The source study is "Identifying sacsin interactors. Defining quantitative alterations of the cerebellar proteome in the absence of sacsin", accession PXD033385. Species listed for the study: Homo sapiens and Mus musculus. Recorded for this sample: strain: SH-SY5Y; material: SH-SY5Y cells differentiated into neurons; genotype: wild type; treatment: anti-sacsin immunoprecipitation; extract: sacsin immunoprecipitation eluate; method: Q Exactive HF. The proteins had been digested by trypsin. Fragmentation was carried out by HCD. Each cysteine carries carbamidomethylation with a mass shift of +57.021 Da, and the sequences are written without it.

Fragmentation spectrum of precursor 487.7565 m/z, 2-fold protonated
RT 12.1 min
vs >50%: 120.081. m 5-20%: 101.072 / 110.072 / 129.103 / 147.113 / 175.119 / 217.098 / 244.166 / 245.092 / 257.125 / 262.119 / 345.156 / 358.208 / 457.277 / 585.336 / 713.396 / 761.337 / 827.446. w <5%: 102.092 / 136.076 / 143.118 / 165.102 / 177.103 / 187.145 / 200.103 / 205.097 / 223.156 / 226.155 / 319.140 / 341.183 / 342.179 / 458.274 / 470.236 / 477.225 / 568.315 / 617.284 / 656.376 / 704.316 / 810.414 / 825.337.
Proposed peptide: FNGAQVNPK, 0.99
PTMs: none
Molecular formula: C43H67N13O13
Monoisotopic mass: 973.4981 Da
Mass error: +0.3 ppm
Backbone bonds with an ion: 8 of 8
Neutral mass: 973.498 Da
Peak assignments: imm Q (101.072); imm F (120.081); y1-H2O (129.103); y1 (147.113); internal-AQ (200.103); y2-H2O (226.155); y2 (244.166); b2-NH3 (245.092); internal-GAQ (257.125); b2 (262.119); b3 (319.140); y3-NH3 (341.183); internal-QVN (342.179); y3 (358.208); y4 (457.277); y5-NH3 (568.315); y5 (585.336); y6 (656.376); y7 (713.396); y8-NH3 (810.414); y8 (827.446)